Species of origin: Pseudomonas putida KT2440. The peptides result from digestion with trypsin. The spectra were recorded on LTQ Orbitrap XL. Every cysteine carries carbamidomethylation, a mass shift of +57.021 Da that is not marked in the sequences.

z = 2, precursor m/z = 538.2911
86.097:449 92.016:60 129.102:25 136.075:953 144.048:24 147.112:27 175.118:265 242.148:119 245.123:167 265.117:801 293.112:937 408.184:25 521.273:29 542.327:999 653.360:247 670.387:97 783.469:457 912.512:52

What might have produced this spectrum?
YEIQPAAGVK, confident

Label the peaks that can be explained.
542.327	y6
136.075	Imm-Y
293.112	b2
265.117	a2
783.469	y8
86.097	Imm-L/I
653.360	y7-NH3
242.148	IQ internal
670.387	y7
912.512	y9
147.112	y1
129.102	y1-H2O

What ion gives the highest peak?
Peak m/z 542.327 -> y6: the last 6 residues (PAAGVK), charge 1+.